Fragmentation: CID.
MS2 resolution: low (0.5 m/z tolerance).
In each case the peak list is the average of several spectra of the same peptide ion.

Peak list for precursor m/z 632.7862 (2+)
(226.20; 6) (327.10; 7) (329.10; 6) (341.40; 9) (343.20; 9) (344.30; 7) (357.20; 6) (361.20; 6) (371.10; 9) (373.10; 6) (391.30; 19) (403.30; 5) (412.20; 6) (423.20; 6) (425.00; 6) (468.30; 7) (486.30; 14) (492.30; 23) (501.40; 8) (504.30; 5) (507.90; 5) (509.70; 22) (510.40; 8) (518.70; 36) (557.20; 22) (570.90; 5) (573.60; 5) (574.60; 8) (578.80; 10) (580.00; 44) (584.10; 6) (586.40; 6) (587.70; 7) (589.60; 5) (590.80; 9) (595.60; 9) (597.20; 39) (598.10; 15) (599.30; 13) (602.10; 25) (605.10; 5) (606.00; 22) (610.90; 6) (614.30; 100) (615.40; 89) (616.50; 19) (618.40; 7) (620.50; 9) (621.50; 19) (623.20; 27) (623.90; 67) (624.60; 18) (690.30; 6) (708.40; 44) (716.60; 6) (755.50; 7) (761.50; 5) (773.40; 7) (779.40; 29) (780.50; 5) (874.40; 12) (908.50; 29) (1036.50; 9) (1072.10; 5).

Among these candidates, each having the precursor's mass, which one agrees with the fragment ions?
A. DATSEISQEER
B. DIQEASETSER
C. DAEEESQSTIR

DIQEASETSER, candidate B.

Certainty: almost certain
Ions assigned: 391.30 y3 +SER, 492.30 y4 +T, 621.50 y5 +E, 708.40 y6 +S, 779.40 y7 +A, 908.50 y8 +E, 1036.50 y9 +Q, 518.70 y9 2+, 357.20 b3 +DIQ, 486.30 b4 +E, 557.20 b5 +A, 773.40 b7 +SE, 874.40 b8 +T, 690.30 y6-H2O, 761.50 y7-H2O, 468.30 b4-H2O, 755.50 b7-H2O, 623.90 precursor-H2O 2+, 780.50 y7 13C